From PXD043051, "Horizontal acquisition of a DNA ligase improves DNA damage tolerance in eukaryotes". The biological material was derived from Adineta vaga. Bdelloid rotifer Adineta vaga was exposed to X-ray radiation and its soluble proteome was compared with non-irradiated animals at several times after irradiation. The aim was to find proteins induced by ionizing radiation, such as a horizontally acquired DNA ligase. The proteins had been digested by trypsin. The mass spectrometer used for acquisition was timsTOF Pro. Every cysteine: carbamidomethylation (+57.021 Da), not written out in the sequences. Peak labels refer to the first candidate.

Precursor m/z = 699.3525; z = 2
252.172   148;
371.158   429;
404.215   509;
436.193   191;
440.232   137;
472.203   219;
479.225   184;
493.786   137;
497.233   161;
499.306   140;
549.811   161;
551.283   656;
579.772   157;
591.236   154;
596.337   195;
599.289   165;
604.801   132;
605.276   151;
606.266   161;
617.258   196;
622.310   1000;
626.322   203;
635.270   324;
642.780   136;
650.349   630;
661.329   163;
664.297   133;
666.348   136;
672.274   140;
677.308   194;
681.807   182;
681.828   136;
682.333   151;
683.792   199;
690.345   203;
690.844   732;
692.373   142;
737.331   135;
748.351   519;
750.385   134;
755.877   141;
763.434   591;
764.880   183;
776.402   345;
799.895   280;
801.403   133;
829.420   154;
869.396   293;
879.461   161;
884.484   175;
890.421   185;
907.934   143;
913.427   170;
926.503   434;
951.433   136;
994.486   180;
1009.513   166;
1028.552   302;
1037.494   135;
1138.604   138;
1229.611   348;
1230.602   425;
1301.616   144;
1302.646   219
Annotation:
prec-NH3(2+) 690.84
y5 551.28
y6 650.35
y7 763.43
b7 748.35
y4 404.22
y8 926.50
b4 371.16
y11 1229.61
b6 635.27
b5 472.20
prec-H2O(2+) 690.35
b6-H2O 617.26
b9 994.49
b8-H2O 829.42
Plausible peptides:
#1 PASDTYIVFGEAK, 99%
PTMs: none; Elemental formula: C64H96N14O21; Calculated monoisotopic mass: 1396.6874 Da; Error: +2.1 ppm; Intensity explained: 39%; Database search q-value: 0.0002; Precursor neutral mass: 1396.690 Da; Stretches of unproven order: P1-A2, S3-D4, G10-K13